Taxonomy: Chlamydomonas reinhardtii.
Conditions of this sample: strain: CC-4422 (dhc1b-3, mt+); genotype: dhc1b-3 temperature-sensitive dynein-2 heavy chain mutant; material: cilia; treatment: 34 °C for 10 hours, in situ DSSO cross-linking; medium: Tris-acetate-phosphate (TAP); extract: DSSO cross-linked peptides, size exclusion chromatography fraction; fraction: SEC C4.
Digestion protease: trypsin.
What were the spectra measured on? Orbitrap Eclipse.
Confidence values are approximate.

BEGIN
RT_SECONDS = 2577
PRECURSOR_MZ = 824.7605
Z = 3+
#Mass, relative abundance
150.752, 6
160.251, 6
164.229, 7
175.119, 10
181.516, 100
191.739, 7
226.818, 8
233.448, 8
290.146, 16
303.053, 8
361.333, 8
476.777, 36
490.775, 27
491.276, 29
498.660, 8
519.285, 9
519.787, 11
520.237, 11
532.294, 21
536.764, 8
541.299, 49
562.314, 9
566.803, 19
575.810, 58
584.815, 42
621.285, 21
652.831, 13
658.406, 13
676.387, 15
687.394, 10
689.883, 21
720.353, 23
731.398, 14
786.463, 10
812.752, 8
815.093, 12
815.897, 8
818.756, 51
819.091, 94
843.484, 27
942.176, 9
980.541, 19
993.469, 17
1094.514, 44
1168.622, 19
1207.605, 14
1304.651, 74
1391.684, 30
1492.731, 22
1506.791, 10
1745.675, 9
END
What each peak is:
175.119  y1
290.146  y2
520.237  y4
621.285  y5
720.353  y6
993.469  y8
1094.514  y9
1207.605  y10
1304.651  y11
652.831  y11^2
1391.684  y12
1492.731  y13
658.406  b5
786.463  b6
843.484  b7
980.541  b8
490.775  b8^2
541.299  b9^2
1168.622  b10
584.815  b10^2
689.883  b12^2
532.294  b9-H2O^2
575.810  b10-H2O^2
731.398  b13-H2O^2
818.756  p-H2O^3
819.091  p-NH3^3
491.276  b8^2 M+1
Candidate: RQLFLQGHTSPITC[Carbamidomethyl]IVTTEDR [very strong]
Mods: carbamidomethylation on C14; Formula: C106H174N32O34S; Intensity explained: 70%; Backbone bonds with an ion: 14 of 20; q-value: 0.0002; Observed mass: 2471.260 Da; Order not shown by the fragments: R1-L5, C14-I15, T18-E19